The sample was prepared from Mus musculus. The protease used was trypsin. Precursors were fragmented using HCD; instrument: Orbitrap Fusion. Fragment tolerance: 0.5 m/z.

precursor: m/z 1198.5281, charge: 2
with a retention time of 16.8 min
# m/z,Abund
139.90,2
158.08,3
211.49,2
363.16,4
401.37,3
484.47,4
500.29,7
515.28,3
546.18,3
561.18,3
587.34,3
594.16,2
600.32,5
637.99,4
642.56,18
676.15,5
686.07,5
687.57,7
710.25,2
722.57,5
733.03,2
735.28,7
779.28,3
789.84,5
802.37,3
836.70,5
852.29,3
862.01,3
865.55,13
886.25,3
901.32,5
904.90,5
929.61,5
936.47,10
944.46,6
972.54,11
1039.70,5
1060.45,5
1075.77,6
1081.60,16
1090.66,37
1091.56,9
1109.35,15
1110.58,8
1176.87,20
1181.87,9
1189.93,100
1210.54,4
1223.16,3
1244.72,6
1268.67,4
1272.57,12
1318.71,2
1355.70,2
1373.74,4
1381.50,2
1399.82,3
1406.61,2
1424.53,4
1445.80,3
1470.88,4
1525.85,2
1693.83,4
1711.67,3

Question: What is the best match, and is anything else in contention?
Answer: TDYESAGNNATYHGTKGEHTSR, very strong

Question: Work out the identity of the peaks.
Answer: 363.16 is y3; 500.29 is y4; 972.54 is y9; 1109.35 is y10; 1272.57 is y11; 1373.74 is y12; 687.57 is y12^2+; 865.55 is y16^2+; 944.46 is y18^2+; 1090.66 is y20^2+; 1424.53 is b13; 158.08 is y1-NH3; 1355.70 is y12-H2O; 1711.67 is y16-H2O; 1081.60 is y20-H2O^2+; 1406.61 is b13-H2O; 1693.83 is b16-NH3; 1189.93 is prec-H2O^2+

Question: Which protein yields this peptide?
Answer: Catenin delta-2 (Ctnnd2, O35927), residues 1110 to 1131.